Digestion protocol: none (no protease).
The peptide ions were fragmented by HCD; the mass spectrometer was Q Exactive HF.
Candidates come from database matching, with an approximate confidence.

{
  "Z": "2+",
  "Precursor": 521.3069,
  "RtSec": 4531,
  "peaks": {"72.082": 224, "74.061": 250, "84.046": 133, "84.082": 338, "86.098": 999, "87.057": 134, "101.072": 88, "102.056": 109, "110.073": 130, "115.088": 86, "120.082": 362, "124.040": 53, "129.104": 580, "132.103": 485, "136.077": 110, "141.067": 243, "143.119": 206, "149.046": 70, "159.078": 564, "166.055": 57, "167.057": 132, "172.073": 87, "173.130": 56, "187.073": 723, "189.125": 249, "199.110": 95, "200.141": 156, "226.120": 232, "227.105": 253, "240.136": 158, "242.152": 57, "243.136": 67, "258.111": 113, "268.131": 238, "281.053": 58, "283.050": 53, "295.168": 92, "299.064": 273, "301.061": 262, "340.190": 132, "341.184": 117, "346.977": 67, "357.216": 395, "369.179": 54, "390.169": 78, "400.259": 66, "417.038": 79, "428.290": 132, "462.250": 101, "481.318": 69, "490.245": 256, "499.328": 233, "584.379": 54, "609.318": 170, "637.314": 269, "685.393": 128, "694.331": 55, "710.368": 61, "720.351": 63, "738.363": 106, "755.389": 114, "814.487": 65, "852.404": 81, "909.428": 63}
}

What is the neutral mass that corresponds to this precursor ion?
Result 1040.599 Da; calc: (m/z − 1.00728) × 2.

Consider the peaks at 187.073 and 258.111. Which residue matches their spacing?
The separation is 71.038, consistent with alanine (A) at residue mass 71.037.

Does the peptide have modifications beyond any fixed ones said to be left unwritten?
Negative.

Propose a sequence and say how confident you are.
GEASIKVPQL (firm)

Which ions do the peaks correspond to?
V immonium at 72.082 | E-H2O immonium at 84.046 | K-NH3 immonium at 84.082 | L/I immonium at 86.098 | Q immonium at 101.072 | E immonium at 102.056 | y1 at 132.103 | a2 at 159.078 | b2 at 187.073 | y2-H2O at 242.152 | y2-NH3 at 243.136 | b3 at 258.111 | y3-NH3 at 340.190 | y3 at 357.216 | internal ASIK at 400.259 | internal SIKV at 428.290 | y5 at 584.379 | b7 at 685.393
Likely co-fragmented peptide: REGFFTNGL/2 at m/z 520.77, with y2 at 189.125 | b4 at 490.245 | b5 at 637.314 | b6 at 738.363 | y7 at 755.389 | b7 at 852.404 | b8 at 909.428